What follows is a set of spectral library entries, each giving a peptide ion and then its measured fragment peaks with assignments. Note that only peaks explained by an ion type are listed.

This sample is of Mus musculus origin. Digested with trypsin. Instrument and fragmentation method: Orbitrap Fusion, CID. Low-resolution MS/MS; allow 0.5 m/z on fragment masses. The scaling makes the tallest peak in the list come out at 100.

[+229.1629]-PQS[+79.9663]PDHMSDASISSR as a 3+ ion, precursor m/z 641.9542
455.3=4.1 b2
502.7=2.6 b7-98^2
524.3=8.8 b3-98
525.4=2.0 b3-98 iso1
546.5=5.9 b8-98^2
549.4=2.2 y5
551.9=3.5 b7^2
603.7=21.8 b9-98^2 or y11^2
609.7=100.0 precursor-98^3
620.4=6.5 y6
652.0=3.6 y12^2
736.5=3.2 b5-98
822.3=5.3 y8
Assignment confidence: 99%

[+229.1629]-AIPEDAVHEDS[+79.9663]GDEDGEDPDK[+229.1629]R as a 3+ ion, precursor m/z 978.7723
372.7=4.6 y4^2
414.2=3.2 b2
523.6=3.0 y7^2
532.4=9.0 y2
533.4=2.8 y2 iso1
731.5=2.4 y11^2
744.5=7.5 y4
745.4=2.0 y4 iso1
755.5=2.3 b5
946.5=100.0 precursor-98^3
1047.1=5.2 b18-98^2
1153.2=5.0 b20-98^2
1202.3=4.8 b20^2
1375.7=2.2 b11-98
1376.7=2.1 b11-98 iso1
Assignment confidence: 99%